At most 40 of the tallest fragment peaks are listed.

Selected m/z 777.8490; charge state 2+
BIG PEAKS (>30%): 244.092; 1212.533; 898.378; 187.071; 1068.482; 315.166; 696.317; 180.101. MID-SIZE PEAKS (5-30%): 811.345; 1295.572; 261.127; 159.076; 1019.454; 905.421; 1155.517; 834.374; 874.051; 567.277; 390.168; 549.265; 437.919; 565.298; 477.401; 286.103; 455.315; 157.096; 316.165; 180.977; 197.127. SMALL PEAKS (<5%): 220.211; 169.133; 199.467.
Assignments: 244.092 [b(3)], 1212.533 [y(11)], 898.378 [y(7)], 187.071 [b(2)], 1068.482 [y(9)], 315.166 [int. GSGI], 696.317 [y(5)], 811.345 [y(6)], 159.076 [a(2)], 1155.517 [y(10)], 567.277 [y(4)], 549.265 [y(4)-H2O], 157.096 [int. GV]
Best match: DAGVGSGISN[Deamidated]EQYEK (confidence 99%)
Backbone bonds with an ion: 9 of 14
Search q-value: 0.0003
Neutral mass: 1553.683 Da

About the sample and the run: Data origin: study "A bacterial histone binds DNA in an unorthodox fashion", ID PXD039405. Sample conditions: organism: Bdellovibrio bacteriovorus; material: cells; extract: whole cell extract; method: Q Exactive, HCD, 120 min gradient. Proteins were proteolysed with trypsin. Fragmentation = HCD.